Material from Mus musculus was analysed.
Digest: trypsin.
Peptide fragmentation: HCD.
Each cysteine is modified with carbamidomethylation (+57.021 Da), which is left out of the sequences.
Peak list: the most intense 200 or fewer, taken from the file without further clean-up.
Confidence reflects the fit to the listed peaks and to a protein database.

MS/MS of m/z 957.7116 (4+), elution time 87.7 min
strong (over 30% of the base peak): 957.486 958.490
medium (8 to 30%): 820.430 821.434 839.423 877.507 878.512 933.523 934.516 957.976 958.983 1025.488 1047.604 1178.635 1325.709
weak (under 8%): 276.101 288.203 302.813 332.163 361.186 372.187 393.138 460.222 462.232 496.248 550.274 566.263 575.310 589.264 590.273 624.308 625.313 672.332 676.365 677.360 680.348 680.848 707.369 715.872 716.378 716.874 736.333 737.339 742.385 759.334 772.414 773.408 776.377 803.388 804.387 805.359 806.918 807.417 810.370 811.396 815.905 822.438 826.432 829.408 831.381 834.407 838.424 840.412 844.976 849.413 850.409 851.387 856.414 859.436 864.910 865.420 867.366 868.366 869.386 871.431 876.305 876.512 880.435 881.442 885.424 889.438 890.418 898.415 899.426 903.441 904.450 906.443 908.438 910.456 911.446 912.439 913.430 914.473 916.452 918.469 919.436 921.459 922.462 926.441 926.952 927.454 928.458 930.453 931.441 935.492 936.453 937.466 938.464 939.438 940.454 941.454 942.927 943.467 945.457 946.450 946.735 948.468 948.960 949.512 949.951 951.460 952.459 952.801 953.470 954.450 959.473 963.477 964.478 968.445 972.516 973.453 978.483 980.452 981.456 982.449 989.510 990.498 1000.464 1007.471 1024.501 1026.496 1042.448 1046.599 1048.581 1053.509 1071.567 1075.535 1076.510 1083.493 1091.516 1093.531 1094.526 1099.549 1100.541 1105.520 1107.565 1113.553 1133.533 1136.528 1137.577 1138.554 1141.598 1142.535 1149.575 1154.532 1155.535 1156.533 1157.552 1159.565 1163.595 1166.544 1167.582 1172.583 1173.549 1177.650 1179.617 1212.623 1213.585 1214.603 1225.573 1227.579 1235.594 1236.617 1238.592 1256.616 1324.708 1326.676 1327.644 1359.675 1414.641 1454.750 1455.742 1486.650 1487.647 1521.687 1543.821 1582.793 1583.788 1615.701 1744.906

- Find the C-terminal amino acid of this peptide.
  That is arginine (R).

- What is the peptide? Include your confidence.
  AM[Oxidation]ASINERPIIFALSNPTAQAECTAEDAYTLTEGR - high

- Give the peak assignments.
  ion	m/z
y3	361.186
internal TAQA	372.187
y4	462.232
b10(2+)	550.274
y5	575.310
y6	676.365
b12(2+)	680.348
b12(2+) M+1	680.848
b13-17(2+)	707.369
b13(2+)	715.872
b13(2+) M+1	716.378
b13(2+) M+2	716.874
b14(2+)	772.414
b15-18(2+)	806.918
b15-18(2+) M+1	807.417
y7	839.423
y32(4+)	885.424
y8	910.456
b18-17(2+)	963.477
b9-18	968.445
y9-18	1007.471
y9	1025.488
y9 M+1	1026.496
y19(2+)	1042.448
b20(2+)	1071.567
y29(3+)	1075.535
b10	1099.549
y30(3+)	1113.553
y10-18	1136.528
y10	1154.532
y10 M+1	1155.535
y10 M+2	1156.533
b11	1212.623
y11	1225.573
y13	1486.650
y13 M+1	1487.647
b14	1543.821
y14	1615.701
b16	1744.906
Probably mixed in: LAM[Oxidation]QEFMILPVGASSFR (2+, m/z 956.99): b3 332.163, b4 460.222, y4 496.248, b5 589.264, y6 624.308, b6 736.333, y8 820.430, b7 867.366, b8 980.452, y10 1046.599, b9 1093.531, y12 1324.708